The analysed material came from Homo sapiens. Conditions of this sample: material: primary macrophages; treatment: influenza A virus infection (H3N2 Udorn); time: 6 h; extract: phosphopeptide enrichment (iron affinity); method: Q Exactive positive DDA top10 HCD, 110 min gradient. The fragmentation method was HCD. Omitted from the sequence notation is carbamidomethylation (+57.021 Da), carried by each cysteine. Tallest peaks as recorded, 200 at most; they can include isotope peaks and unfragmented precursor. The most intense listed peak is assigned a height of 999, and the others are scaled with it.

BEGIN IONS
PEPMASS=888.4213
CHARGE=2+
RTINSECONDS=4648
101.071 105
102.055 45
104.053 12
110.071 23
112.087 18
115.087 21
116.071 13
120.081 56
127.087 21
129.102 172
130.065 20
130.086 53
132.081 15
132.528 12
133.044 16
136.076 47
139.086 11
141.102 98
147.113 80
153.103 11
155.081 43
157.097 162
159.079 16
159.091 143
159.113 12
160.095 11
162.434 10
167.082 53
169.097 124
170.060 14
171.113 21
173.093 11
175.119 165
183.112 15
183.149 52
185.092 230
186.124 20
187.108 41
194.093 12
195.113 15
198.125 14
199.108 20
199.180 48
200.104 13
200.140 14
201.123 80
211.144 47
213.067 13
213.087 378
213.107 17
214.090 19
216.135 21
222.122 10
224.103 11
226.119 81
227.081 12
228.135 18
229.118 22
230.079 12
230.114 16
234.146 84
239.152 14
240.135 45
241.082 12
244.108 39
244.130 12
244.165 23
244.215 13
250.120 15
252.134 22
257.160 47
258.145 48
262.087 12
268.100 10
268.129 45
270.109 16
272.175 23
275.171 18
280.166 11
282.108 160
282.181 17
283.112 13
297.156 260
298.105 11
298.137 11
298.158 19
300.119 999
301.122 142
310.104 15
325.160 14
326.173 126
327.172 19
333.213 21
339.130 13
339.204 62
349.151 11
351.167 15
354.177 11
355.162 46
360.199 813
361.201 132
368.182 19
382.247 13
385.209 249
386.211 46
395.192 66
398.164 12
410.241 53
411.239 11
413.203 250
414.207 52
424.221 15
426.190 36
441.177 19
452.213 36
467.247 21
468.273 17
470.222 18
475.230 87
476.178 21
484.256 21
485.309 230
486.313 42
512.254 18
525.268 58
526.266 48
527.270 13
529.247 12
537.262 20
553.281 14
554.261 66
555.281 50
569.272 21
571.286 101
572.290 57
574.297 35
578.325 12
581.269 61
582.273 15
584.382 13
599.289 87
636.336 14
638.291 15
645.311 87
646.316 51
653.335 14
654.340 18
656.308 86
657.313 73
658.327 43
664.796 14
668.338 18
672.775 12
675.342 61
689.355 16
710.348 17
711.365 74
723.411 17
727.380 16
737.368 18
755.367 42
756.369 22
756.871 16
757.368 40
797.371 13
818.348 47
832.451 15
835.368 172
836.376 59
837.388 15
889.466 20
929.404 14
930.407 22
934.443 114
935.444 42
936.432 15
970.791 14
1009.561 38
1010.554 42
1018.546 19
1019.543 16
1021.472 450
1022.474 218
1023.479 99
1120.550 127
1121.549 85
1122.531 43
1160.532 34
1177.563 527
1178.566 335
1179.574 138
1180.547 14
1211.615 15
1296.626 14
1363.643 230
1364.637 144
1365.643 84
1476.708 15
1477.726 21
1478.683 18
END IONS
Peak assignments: imm Q = 101.071, imm R-NH3 = 112.087, imm C(cam) = 133.044, a2 = 157.097, imm W = 159.091, int VS-CO = 159.113, imm W iso1 = 160.095, b2-H2O = 167.082, int VS-H2O = 169.097, y1 = 175.119, int TV-H2O = 183.112, b2 = 185.092, int VS = 187.108, int TV = 201.123, int PD = 213.087, int PD iso1 = 214.090, int GVS-H2O = 226.119, int DL = 229.118, int WG = 244.108, int GVS = 244.130, int CT = 262.087, b3-H2O = 282.108, b3-H2O iso1 = 283.112, b3 = 300.119, b3 iso1 = 301.122, int PDL = 326.173, y3 = 360.199, y3 iso1 = 361.201, a4 = 385.209, a4 iso1 = 386.211, b4-H2O = 395.192, b4 = 413.203, b4 iso1 = 414.207, y4 = 475.230, int CTVD = 476.178, int PDLW = 512.254, int PDLWG = 569.272, y5 = 574.297, b5-H2O = 581.269, b5-H2O iso1 = 582.273, b6-H2O = 638.291, b6 = 656.308, b6 iso1 = 657.313, int PDLWGV = 668.338, y6 = 675.342, a7 = 727.380, b7-H2O = 737.368, b7 = 755.367, b7 iso1 = 756.369, y7-NH3 = 818.348, y7 = 835.368, y7 iso1 = 836.376, y8 = 934.443, y8 iso1 = 935.444, y9 = 1021.472, y9 iso1 = 1022.474, y9 iso2 = 1023.479, y10 = 1120.550, y10 iso1 = 1121.549, y11-NH3 = 1160.532, y11 = 1177.563, y11 iso1 = 1178.566, y11 iso2 = 1179.574, y12 = 1363.643, y12 iso1 = 1364.637, y12 iso2 = 1365.643
Putative peptide: SPDLWGVSVCTVDGQR (very strong)
Molecular formula: C75H118N22O26S | Theoretical neutral mass: 1774.8308 Da | Mass error: -1.6 ppm | Bonds covered: 13 of 15 | Protein: Glutaminase kidney isoform, mitochondrial (GLS, O94925)